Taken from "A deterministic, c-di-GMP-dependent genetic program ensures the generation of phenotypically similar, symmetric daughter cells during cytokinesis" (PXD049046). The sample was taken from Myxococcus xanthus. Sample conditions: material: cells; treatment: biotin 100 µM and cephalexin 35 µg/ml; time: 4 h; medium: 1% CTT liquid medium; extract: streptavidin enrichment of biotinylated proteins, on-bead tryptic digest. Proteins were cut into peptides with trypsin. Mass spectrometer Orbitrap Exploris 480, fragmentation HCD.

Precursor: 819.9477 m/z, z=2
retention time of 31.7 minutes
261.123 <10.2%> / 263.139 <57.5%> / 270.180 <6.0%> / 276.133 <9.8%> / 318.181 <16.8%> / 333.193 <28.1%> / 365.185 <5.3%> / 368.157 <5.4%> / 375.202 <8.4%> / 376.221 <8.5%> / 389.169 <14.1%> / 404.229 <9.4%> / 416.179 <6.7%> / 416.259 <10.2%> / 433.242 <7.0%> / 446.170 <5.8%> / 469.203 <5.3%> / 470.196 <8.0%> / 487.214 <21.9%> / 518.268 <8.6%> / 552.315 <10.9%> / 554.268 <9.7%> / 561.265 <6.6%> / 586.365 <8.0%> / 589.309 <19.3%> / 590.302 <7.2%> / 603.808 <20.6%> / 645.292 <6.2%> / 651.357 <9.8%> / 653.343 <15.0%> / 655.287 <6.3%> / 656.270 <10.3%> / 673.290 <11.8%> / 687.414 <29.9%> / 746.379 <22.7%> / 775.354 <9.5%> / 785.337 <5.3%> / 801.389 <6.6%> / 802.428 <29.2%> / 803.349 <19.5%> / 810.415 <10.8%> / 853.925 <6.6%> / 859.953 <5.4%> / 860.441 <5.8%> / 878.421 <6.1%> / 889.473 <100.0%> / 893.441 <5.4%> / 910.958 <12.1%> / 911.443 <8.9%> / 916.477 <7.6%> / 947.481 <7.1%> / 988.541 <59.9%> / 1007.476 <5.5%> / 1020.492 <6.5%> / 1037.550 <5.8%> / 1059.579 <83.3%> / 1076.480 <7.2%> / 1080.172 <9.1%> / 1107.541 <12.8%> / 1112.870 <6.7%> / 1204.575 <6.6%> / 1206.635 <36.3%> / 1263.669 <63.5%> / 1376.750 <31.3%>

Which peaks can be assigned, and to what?
b2 at 263.139, int. VLG at 270.180, int. GFA at 276.133, int. LGF at 318.181, int. GFAV at 375.202, b3 at 376.221, y4 at 416.259, b4 at 433.242, y6 at 586.365, b6 at 651.357, y7 at 687.414, y9 at 889.473, y10 at 988.541, y11 at 1059.579, y12 at 1206.635, y13 at 1263.669, y14 at 1376.750

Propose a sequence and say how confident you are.
YVLGFAVSDTGIGIAR
Estimated confidence: 0.99
Lower-ranked matches: -